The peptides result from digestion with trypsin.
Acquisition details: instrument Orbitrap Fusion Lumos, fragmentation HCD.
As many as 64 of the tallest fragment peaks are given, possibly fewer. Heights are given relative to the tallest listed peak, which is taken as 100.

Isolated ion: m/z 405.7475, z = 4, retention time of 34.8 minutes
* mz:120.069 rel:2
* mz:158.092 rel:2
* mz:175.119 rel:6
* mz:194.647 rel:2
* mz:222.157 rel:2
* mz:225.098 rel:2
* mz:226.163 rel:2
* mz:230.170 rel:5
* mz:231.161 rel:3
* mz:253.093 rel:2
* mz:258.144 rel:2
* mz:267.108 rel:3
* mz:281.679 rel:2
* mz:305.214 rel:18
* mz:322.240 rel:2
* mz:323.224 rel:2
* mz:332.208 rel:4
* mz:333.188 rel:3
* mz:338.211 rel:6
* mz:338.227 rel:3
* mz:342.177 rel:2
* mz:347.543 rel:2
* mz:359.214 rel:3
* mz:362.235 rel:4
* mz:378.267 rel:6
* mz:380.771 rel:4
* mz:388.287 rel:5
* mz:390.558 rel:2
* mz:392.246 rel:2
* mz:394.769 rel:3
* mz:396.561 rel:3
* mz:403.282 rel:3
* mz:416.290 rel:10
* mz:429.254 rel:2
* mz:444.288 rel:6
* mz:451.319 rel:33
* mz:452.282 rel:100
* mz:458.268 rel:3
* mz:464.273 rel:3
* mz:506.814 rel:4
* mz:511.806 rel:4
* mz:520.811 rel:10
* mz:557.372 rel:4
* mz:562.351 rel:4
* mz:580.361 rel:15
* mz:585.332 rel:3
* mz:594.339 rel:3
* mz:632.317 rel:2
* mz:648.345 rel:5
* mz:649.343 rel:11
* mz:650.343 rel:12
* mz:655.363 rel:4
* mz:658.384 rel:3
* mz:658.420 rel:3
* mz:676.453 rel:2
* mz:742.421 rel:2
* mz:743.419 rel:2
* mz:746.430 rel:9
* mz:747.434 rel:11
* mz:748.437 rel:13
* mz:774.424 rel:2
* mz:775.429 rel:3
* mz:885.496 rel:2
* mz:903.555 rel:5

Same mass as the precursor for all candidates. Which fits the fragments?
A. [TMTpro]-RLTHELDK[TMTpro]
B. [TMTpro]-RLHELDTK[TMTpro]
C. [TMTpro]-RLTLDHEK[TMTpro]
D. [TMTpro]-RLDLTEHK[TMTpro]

[TMTpro]-RLTLDHEK[TMTpro], choice C. Count of matched b and y ions: 6 for A, 5 for B, 13 for C and 8 for D.

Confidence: high
Assigned peaks:
451.319 → y1
226.163 → y1++
580.361 → y2
359.214 → y3++
231.161 → b1++
338.227 → b3++
394.769 → b4++
903.555 → b5
452.282 → b5++
520.811 → b6++
347.543 → b6+++
585.332 → b7++
390.558 → b7+++
562.351 → y2-H2O
281.679 → y2-H2O++
557.372 → b2-NH3
658.420 → b3-NH3
511.806 → b6-H2O++
225.098 → DH-CO internal
253.093 → DH internal
267.108 → HE internal
305.214 → intact tag